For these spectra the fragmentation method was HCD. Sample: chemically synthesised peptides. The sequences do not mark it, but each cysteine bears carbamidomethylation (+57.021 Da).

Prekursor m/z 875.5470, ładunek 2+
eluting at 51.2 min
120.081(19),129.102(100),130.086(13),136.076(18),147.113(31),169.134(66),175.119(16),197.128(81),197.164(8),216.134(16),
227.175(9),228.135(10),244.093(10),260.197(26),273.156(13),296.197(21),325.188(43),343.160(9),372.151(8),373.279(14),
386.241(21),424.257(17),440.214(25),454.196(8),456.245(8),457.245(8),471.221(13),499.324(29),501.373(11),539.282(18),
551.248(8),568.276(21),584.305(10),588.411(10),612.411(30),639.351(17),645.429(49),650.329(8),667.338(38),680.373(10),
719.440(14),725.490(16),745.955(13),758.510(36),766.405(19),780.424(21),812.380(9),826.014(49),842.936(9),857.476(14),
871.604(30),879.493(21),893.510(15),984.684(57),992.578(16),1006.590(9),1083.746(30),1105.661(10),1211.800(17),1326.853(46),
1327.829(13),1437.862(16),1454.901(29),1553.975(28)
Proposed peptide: VPVQDQVLLLGSKILK [0.99]
Modifications: none
Calculated monoisotopic mass: 1749.0764 Da
Error: +1.7 ppm
Intensity explained: 80%
Bond coverage: 15 of 15
Precursor neutral mass: 1749.079 Da
Peak identities:
120.081(19) ?,129.102(100) y1-H2O,130.086(13) y1-NH3,136.076(18) ?,147.113(31) y1,169.134(66) a2,175.119(16) ?,197.128(81) b2,197.164(8) ?,216.134(16) internal SK,
227.175(9) internal LL,228.135(10) internal VQ,244.093(10) internal QD,260.197(26) y2,273.156(13) internal GSK,296.197(21) b3,325.188(43) internal PVQ,343.160(9) internal VQD,372.151(8) internal QDQ,373.279(14) y3,
386.241(21) internal LGSK,424.257(17) b4,440.214(25) internal PVQD,454.196(8) ?,456.245(8) internal DQVL,457.245(8) ?,471.221(13) internal VQDQ,499.324(29) ?,501.373(11) y4,539.282(18) b5,
551.248(8) ?,568.276(21) internal PVQDQ,584.305(10) ?,588.411(10) y5,612.411(30) ?,639.351(17) a6,645.429(49) y6,650.329(8) ?,667.338(38) b6,680.373(10) ?,
719.440(14) y13-NH3^2,725.490(16) ?,745.955(13) b14^2,758.510(36) y7,766.405(19) b7,780.424(21) ?,812.380(9) ?,826.014(49) y15^2,842.936(9) ?,857.476(14) ?,
871.604(30) y8,879.493(21) b8,893.510(15) ?,984.684(57) y9,992.578(16) b9,1006.590(9) ?,1083.746(30) y10,1105.661(10) b10,1211.800(17) y11,1326.853(46) y12,
1327.829(13) ?,1437.862(16) y13-NH3,1454.901(29) y13,1553.975(28) y14